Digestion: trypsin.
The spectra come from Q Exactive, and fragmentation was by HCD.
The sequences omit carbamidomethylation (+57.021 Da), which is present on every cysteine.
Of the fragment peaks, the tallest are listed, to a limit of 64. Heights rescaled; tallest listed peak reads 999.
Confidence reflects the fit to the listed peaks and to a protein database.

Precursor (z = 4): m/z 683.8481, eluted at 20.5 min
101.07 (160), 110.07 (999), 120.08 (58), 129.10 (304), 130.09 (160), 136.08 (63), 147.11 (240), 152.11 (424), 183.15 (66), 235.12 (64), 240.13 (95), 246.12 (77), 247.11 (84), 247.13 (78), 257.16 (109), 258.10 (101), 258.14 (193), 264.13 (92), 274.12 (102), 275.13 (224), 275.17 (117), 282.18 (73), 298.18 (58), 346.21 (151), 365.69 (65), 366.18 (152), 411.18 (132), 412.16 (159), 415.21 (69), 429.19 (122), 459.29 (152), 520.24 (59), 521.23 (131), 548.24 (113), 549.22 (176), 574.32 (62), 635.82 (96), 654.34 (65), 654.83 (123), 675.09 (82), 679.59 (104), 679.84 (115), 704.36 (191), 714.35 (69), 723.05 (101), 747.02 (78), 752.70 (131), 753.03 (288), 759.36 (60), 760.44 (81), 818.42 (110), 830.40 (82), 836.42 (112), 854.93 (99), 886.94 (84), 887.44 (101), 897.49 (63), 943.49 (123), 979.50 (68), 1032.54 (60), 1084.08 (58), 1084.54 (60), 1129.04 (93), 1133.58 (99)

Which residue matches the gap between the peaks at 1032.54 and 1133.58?
Gap 101.04: threonine (T), residue mass 101.05.

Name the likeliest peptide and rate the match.
QYHHPLAIHLDHHTK[Crotonyl]FDDIAQK
Reliability: near certain
Not ruled out: n/a

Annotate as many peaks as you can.
147.11 [y1]; 275.17 [y2]; 346.21 [y3]; 459.29 [y4]; 574.32 [y5]; 836.42 [y7]; 1032.54 [y8]; 1133.58 [y9]; 635.82 [y10^2+]; 704.36 [y11^2+]; 818.42 [y13^2+]; 886.94 [y14^2+]; 943.49 [y15^2+]; 1084.08 [y18^2+]; 723.05 [y18^3+]; 429.19 [b3]; 129.10 [y1-H2O]; 130.09 [y1-NH3]; 257.16 [y2-H2O]; 258.14 [y2-NH3]; 274.12 [b2-H2O]; 411.18 [b3-H2O]; 412.16 [b3-NH3]; 548.24 [b4-H2O]; 549.22 [b4-NH3]; 759.36 [b6-NH3]; 830.40 [b7-NH3]; 415.21 [b7-H2O^2+]; 654.34 [b11-H2O^2+]; 654.83 [b11-NH3^2+]; 1129.04 [b18-NH3^2+]; 101.07 [a1]; 264.13 [a2]; 679.59 [precursor-NH3^4+]; 235.12 [internal HP]; 247.13 [internal HH-CO]; 275.13 [internal HH]; 282.18 [internal PLA]; 298.18 [internal TK[Crotonyl]]; 110.07 [imm H]; 120.08 [imm F]; 136.08 [imm Y]; 679.84 [precursor-NH3^4+ iso1]; 887.44 [y14^2+ iso1]

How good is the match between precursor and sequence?
Taking 683.8478 as the calculated m/z, the error equals +0.5 ppm.